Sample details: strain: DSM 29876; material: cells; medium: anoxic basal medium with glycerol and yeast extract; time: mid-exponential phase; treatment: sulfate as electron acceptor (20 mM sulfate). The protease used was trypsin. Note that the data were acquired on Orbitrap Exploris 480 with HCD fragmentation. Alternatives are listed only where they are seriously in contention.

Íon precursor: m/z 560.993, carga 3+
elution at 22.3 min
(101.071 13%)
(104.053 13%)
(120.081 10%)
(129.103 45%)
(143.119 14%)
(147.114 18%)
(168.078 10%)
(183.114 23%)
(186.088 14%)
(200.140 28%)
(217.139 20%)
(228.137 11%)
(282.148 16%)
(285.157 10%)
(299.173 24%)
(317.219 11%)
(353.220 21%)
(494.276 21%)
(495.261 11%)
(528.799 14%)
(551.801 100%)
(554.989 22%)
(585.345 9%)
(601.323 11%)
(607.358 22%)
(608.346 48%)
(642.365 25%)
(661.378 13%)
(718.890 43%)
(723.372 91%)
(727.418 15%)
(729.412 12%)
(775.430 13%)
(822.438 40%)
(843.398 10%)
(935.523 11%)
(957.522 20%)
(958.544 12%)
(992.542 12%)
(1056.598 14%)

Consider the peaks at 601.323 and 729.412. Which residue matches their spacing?
They sit 128.089 apart, and that matches lysine (K) (residue mass 128.095).

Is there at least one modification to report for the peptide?
No, nothing to report.

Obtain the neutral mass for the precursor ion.
1679.957 Da, i.e. (m/z − 1.00728) × 3.

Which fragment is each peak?
608.346 b6-NH3 | 200.140 a2 | 642.365 y11++ | 299.173 b3 | 607.358 b6-H2O | 554.989 parent-H2O+++ | 494.276 b5-H2O | 957.522 y8 | 282.148 b3-NH3 | 727.418 y13++ | 1056.598 y9 | 528.799 y9++ | 101.071 a1 | 729.412 y6 | 935.523 b9-NH3 | 495.261 b5-NH3 | 228.137 b2 | 601.323 y5 | 285.157 internal AVN | 585.345 y10++

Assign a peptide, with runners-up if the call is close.
1. QVAVNIVEVKKPELD 99%